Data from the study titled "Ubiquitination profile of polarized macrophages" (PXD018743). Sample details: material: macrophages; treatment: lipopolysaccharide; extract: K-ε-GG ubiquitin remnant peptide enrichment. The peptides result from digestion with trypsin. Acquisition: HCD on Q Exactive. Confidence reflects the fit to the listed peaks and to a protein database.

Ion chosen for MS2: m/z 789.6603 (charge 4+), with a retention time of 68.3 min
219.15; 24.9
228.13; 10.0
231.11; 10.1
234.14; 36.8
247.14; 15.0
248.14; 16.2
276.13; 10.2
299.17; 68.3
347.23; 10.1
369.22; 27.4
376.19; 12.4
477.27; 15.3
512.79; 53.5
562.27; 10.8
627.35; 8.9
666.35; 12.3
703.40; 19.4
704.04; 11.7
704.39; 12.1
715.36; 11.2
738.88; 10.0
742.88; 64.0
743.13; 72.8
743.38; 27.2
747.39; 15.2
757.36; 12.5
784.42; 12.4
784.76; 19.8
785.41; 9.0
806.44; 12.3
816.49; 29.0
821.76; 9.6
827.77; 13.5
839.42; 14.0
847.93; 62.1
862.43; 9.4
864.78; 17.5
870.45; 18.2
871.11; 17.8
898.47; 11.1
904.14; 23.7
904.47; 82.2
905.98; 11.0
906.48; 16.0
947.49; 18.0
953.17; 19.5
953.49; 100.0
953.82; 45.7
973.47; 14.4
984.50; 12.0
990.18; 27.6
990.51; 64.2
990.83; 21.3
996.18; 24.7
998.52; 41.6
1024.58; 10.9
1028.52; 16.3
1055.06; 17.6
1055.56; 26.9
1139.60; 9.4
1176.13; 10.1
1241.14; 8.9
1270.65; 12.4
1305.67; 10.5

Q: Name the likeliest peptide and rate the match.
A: AVQFTEEK(+114.04)LGQAEKTELDAHLENLLSK
Match probability: 0.99

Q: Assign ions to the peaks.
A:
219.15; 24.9 ?
228.13; 10.0 ?
231.11; 10.1 ?
234.14; 36.8 y2
247.14; 15.0 ?
248.14; 16.2 ?
276.13; 10.2 ?
299.17; 68.3 b3
347.23; 10.1 y3
369.22; 27.4 ?
376.19; 12.4 ?
477.27; 15.3 y8^2
512.79; 53.5 y9^2
562.27; 10.8 ?
627.35; 8.9 ?
666.35; 12.3 ?
703.40; 19.4 y6
704.04; 11.7 ?
704.39; 12.1 ?
715.36; 11.2 ?
738.88; 10.0 ?
742.88; 64.0 ?
743.13; 72.8 ?
743.38; 27.2 ?
747.39; 15.2 ?
757.36; 12.5 ?
784.42; 12.4 y20^3
784.76; 19.8 y20^3 13C
785.41; 9.0 precursor-NH3^4
806.44; 12.3 ?
816.49; 29.0 y7
821.76; 9.6 ?
827.77; 13.5 ?
839.42; 14.0 ?
847.93; 62.1 ?
862.43; 9.4 ?
864.78; 17.5 ?
870.45; 18.2 ?
871.11; 17.8 ?
898.47; 11.1 ?
904.14; 23.7 y23^3
904.47; 82.2 ?
905.98; 11.0 y16^2
906.48; 16.0 y16^2 13C
947.49; 18.0 ?
953.17; 19.5 ?
953.49; 100.0 ?
953.82; 45.7 ?
973.47; 14.4 ?
984.50; 12.0 ?
990.18; 27.6 ?
990.51; 64.2 ?
990.83; 21.3 ?
996.18; 24.7 ?
998.52; 41.6 y18^2
1024.58; 10.9 y9
1028.52; 16.3 ?
1055.06; 17.6 y19^2
1055.56; 26.9 y19^2 13C
1139.60; 9.4 y10
1176.13; 10.1 y20^2
1241.14; 8.9 ?
1270.65; 12.4 ?
1305.67; 10.5 ?

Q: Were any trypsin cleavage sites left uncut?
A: 1 missed, following K14.